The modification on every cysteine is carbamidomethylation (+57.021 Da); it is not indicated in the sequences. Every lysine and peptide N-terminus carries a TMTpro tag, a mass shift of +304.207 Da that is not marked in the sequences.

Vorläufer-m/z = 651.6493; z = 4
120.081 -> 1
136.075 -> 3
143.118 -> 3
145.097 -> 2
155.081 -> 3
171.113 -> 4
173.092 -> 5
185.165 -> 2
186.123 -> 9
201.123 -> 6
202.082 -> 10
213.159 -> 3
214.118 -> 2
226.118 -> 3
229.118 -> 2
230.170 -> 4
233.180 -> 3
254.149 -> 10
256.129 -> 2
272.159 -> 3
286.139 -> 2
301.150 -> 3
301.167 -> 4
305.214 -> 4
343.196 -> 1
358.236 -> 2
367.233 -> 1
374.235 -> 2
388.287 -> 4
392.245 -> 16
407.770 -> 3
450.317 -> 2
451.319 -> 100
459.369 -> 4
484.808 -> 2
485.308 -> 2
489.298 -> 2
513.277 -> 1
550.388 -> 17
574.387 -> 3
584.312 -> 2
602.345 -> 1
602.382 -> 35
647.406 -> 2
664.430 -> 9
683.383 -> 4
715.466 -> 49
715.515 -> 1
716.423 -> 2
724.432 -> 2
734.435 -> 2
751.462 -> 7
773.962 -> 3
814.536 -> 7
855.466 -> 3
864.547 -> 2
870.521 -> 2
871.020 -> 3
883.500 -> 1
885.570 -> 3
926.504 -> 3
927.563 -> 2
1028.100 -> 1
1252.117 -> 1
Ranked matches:
- SPILVATAVAARGLDISNVK | 99%
Modifications: only the fixed ones
Molecular formula: C104[13C]14H205N27[15N]4O33
Backbone bonds with an ion: 13 of 19
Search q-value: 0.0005
Source protein: ATP-dependent RNA helicase DDX3X (DDX3X, O00571)
Location: 492-511
Order not shown by the fragments: T7-A8, A10-D15
Marked peaks: 451.319 is y1, 550.388 is y2, 664.430 is y3, 751.462 is y4, 864.547 is y5, 724.432 is y11^2+, 773.962 is y12^2+, 392.245 is b1, 489.298 is b2, 602.382 is b3, 715.466 is b4, 814.536 is b5, 885.570 is b6, 870.521 is b15^2+, 647.406 is y3-NH3, 734.435 is y4-NH3, 367.233 is y4-H2O^2+, 574.387 is a3, 143.118 is int VA-CO, 145.097 is int AT-CO, 155.081 is int AT-H2O, 171.113 is int VA, 173.092 is int AT, 185.165 is int LV-CO, 186.123 is int NV-CO, 201.123 is int IS, 202.082 is int SN, 213.159 is int LV, 214.118 is int NV, 229.118 is int LD, 254.149 is int VAT-H2O, 272.159 is int VAT, 286.139 is int GLD, 301.150 is int SNV, 343.196 is int VATA, 305.214 is tag ion, 871.020 is b15^2+ iso1

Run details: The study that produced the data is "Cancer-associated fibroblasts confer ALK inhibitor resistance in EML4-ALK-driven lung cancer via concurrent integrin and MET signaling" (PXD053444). The origin of the sample is Homo sapiens. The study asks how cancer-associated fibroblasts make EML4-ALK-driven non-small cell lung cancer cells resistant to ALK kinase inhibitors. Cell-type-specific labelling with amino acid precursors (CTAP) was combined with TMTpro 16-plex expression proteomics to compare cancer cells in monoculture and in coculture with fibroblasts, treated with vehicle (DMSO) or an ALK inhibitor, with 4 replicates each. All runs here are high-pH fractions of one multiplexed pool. Recorded for this sample: run type: fraction series; extract: whole proteome (no phospho-enrichment); tmt channels: vehicle (DMSO) or ALK inhibitor (AL1), monoculture or coculture with fibroblasts, 4 replicates each; fraction: 11. Proteins were proteolysed with trypsin. Spectra were recorded on Q Exactive using HCD fragmentation.